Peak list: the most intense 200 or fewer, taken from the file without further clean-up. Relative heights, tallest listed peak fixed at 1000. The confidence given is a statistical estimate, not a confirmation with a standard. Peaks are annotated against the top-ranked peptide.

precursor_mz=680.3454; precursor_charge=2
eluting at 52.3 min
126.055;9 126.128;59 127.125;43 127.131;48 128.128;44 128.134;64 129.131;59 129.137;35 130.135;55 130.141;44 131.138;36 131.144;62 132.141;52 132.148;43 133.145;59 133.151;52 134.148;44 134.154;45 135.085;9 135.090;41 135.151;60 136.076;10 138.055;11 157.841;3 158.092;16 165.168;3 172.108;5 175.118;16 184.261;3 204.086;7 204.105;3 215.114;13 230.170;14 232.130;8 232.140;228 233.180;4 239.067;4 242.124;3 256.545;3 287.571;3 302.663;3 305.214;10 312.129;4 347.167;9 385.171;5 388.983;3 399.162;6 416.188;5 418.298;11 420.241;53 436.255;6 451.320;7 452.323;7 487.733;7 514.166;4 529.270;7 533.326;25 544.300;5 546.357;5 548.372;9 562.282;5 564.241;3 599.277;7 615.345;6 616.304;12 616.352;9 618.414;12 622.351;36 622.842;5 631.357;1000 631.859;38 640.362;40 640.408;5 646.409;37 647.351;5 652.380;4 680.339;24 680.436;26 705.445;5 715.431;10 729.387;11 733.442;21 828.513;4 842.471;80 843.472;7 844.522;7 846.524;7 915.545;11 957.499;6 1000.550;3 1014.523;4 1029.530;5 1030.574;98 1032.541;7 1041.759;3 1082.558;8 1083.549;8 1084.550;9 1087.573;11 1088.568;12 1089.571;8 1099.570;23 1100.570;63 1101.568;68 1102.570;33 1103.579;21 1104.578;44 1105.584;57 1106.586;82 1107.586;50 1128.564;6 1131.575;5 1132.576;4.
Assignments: 175.118 (y1) | 232.140 (y2) | 347.167 (y3) | 514.166 (y4) | 420.241 (b1) | 533.326 (b2) | 646.409 (b3) | 733.442 (b4) | 846.524 (b5) | 158.092 (y1-NH3) | 215.114 (y2-NH3) | 416.188 (y4-H3PO4) | 529.270 (y5-H3PO4) | 616.304 (y6-H3PO4) | 729.387 (y7-H3PO4) | 842.471 (y8-H3PO4) | 715.431 (b4-H2O) | 828.513 (b5-H2O) | 915.545 (b6-H3PO4) | 1030.574 (b7-H3PO4) | 618.414 (a3) | 705.445 (a4) | 631.357 (parent-H3PO4(2+)) | 305.214 (cleaved tag) | 126.128 (reporter ion) | 127.125 (reporter ion) | 127.131 (reporter ion) | 128.128 (reporter ion) | 128.134 (reporter ion) | 129.131 (reporter ion) | 129.137 (reporter ion) | 130.135 (reporter ion) | 130.141 (reporter ion) | 131.138 (reporter ion) | 131.144 (reporter ion) | 132.141 (reporter ion) | 132.148 (reporter ion) | 133.145 (reporter ion) | 133.151 (reporter ion) | 134.148 (reporter ion) | 134.154 (reporter ion) | 135.151 (reporter ion) | 631.859 (parent-H3PO4(2+) 13C) | 843.472 (y8-H3PO4 13C)
Peptide: [TMTpro]-DLLSIS[Phospho]DGR
Assignment confidence: fairly high, 95%
Competing matches: n/a
PTMs: a TMTpro tag on the N-terminus and phosphorylation on S6; Formula: C48[13C]7H96N13[15N]2O22P; Monoisotopic mass: 1358.6768 Da; Explained intensity: 74%; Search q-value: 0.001; Protein match: Myeloid leukemia factor 1 (MLF1, P58340); Observed mass: 1358.676 Da; Order not fixed by the main ion series: none

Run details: Origin (species): Homo sapiens. The study builds a human iPSC-derived sensory neuron model of paclitaxel-induced axon degeneration and screens kinase inhibitors for neuroprotection, identifying STE20 kinases (MAP4K4, MINK1, TNIK) as targets. This dataset holds the 24 high-pH reversed-phase fractions of one TMTpro 18plex phosphoproteome multiplex, in which the compared conditions are mixed within each run. Conditions of this sample: run type: fraction series; extract: Fe-NTA phosphopeptide enrichment; fraction: 4. Proteolysis was carried out with trypsin. Which instrument and fragmentation? Orbitrap Ascend and HCD.